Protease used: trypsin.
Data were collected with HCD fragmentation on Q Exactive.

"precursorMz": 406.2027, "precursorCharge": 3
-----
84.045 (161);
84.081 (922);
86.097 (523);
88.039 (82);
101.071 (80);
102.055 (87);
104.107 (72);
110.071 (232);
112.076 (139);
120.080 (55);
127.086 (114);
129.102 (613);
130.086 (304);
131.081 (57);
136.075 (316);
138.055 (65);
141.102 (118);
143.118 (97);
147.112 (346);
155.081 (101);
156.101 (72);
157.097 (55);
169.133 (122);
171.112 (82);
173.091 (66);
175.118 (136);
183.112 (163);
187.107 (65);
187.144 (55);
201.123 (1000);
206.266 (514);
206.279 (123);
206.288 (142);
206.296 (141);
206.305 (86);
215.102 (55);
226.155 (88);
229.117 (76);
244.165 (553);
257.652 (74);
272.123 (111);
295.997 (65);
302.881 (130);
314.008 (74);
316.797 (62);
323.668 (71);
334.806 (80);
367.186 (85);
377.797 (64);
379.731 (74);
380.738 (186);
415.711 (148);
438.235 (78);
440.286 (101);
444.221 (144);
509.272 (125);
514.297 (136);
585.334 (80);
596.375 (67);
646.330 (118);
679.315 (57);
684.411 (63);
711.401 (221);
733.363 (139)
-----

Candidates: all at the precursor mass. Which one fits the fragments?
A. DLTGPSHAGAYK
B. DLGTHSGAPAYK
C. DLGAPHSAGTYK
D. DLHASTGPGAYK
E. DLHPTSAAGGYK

Answer A: DLTGPSHAGAYK. Matching b and y ions: 10 for A, 3 for B, 2 for C, 3 for D and 2 for E.

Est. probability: 99%
Identified fragments:
ion	m/z
y1	147.112
y4	438.235
y5	509.272
y6	646.330
y6^2	323.668
y7	733.363
y7^2	367.186
y8^2	415.711
y9^2	444.221
b2	229.117
y1-H2O	129.102
y1-NH3	130.086
a1	88.039
a2	201.123
K-NH3 immonium	84.081
L/I immonium	86.097
H immonium	110.071
Y immonium	136.075